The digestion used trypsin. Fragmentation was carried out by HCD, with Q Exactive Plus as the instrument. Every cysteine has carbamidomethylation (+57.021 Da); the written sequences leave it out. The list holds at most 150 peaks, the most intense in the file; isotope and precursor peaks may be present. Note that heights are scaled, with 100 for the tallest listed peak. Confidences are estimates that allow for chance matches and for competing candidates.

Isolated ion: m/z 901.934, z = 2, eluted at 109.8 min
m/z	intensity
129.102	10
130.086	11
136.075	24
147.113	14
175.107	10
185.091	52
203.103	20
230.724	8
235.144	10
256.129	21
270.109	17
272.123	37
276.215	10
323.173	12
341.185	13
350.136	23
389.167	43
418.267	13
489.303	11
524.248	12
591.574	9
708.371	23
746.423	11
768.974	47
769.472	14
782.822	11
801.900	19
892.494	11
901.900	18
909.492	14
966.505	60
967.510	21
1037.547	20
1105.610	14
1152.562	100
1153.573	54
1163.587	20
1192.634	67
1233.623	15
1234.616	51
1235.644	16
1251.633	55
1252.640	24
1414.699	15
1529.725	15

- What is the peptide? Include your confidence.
  TTADYVDAGYWAASAIK, very strong

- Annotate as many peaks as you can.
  [(147.11, "y1"), (418.27, "y4"), (489.30, "y5"), (746.42, "y7"), (966.51, "y9"), (1037.55, "y10"), (1152.56, "y11"), (1251.63, "y12"), (1414.70, "y13"), (1529.73, "y14"), (203.10, "b2"), (389.17, "b4"), (129.10, "y1-H2O"), (130.09, "y1-NH3"), (1233.62, "y12-H2O"), (1234.62, "y12-NH3"), (185.09, "b2-H2O"), (256.13, "b3-H2O"), (175.11, "a2"), (350.14, "int(ADY)"), (136.08, "imm(Y)"), (967.51, "y9 isotope"), (1153.57, "y11 isotope"), (1252.64, "y12 isotope")]
Likely co-fragmented peptide: EAAIQVSNVAIFNAATGK (2+), giving b3 272.12, y7 708.37, y9 892.49, y12 1192.63